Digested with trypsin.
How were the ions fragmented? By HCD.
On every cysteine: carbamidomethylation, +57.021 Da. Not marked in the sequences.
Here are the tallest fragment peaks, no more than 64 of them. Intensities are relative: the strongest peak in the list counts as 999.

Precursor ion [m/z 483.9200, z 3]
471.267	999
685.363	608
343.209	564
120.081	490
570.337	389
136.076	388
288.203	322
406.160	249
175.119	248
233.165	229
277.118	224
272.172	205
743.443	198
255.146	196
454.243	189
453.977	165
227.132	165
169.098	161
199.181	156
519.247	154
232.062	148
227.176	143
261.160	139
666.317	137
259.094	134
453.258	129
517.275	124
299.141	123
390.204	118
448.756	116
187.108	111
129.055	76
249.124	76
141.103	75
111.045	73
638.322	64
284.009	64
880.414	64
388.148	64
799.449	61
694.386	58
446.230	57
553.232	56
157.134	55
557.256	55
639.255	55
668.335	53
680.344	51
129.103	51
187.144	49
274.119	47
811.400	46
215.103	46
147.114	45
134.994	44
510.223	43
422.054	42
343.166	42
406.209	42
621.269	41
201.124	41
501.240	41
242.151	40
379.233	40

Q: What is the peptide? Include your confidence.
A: IFEEFVDVQAPR (confidence 99%)

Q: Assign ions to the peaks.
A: {"120.081": "immonium F", "141.103": "int. AP-CO", "169.098": "int. AP", "175.119": "y1", "187.108": "int. VD-CO", "215.103": "int. VD", "233.165": "a2", "249.124": "int. FE-CO", "255.146": "y2-NH3", "259.094": "int. EE", "261.160": "b2", "272.172": "y2", "277.118": "int. FE", "343.209": "y3", "388.148": "int. FEE-H2O", "390.204": "b3", "406.160": "int. FEE", "453.258": "y4-H2O", "454.243": "y4-NH3", "471.267": "y4", "501.240": "b4-H2O", "519.247": "b4", "553.232": "int. FEEF", "570.337": "y5", "638.322": "a5", "666.317": "b5", "668.335": "y6-NH3", "685.363": "y6", "880.414": "b7"}